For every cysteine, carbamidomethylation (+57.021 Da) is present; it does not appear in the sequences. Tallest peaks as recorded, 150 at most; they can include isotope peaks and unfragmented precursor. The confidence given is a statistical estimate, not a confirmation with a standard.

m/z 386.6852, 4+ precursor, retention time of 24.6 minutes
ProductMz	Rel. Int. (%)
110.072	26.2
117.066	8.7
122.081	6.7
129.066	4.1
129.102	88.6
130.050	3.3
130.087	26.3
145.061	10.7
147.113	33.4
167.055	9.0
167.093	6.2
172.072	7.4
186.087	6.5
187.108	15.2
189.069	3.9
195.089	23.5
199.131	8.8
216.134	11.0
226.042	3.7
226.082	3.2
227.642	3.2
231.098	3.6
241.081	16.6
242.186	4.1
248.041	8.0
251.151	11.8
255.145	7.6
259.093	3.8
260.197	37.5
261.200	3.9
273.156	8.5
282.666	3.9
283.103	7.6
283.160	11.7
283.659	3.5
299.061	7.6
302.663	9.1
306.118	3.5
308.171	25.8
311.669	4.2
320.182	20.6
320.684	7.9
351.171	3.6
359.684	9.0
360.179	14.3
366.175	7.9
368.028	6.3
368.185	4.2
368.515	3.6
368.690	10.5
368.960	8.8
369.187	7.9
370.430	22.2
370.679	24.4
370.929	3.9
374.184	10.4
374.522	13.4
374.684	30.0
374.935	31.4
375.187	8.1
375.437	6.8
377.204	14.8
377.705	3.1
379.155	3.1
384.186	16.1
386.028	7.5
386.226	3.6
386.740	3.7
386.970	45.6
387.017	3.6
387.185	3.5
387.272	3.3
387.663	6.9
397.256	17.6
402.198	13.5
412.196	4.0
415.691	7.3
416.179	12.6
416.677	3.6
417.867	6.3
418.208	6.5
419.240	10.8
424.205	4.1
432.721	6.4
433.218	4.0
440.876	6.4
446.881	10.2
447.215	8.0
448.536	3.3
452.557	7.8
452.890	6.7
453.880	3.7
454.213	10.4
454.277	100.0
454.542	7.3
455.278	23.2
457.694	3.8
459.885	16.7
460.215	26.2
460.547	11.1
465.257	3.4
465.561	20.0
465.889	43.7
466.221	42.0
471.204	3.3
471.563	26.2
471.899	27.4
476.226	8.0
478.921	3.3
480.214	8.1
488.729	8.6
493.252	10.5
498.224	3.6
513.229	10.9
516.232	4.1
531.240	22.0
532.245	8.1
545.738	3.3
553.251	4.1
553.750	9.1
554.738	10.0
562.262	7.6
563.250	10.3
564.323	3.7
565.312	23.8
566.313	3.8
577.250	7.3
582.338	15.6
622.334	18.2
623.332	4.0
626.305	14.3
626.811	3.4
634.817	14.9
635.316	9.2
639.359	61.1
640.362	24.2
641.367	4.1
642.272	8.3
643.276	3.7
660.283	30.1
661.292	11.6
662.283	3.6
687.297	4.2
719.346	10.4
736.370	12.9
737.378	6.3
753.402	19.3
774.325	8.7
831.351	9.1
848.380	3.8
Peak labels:
147.11: y1+ +K
260.20: y2+ +L
397.26: y3+ +H
199.13: y3++
454.28: y4+ +G
227.64: y4++
582.34: y5+ +Q
639.36: y6+ +G
320.18: y6++
753.40: y7+ +N
377.20: y7++
634.82: y11++
452.56: y12+++ +S
471.56: y13+++ +G
189.07: b2+ +MG
662.28: b6+
129.10: y1-H2O+
130.09: y1-NH3+
242.19: y2-H2O+
565.31: y5-NH3+
283.16: y5-NH3++
622.33: y6-NH3+
311.67: y6-NH3++
736.37: y7-NH3+
368.69: y7-NH3++
432.72: y8-H2O++
626.31: y11-NH3++
255.15: int. GSK-H2O
273.16: int. GSK
308.17: int. GHL
387.19: int. KEE
402.20: int. GSKE
516.23: int. KEEE
110.07: Imm-H
261.20: y2+ iso1
283.66: y5-NH3++ iso1
320.68: y6++ iso1
377.71: y7++ iso1
452.89: y12+++ iso1
455.28: y4+ iso1
471.90: y13+++ iso1
566.31: y5-NH3+ iso1
623.33: y6-NH3+ iso1
626.81: y11-NH3++ iso1
635.32: y11++ iso1
640.36: y6+ iso1
641.37: y6+ iso2
737.38: y7-NH3+ iso1
Leading candidate: MGSKEEENGQGHLK
P(correct): 0.99
Modified residues: none
Matched intensity: 45%
Cleavages seen: 11 of 13
Source protein: Phosphorylated adapter RNA export protein (PHAX, Q9H814)
Location: 185-198
Species: Homo sapiens
Order taken from the database: K4-E6

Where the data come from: organism=Homo sapiens. The proteins underwent trypsin digestion. Fragmented using HCD.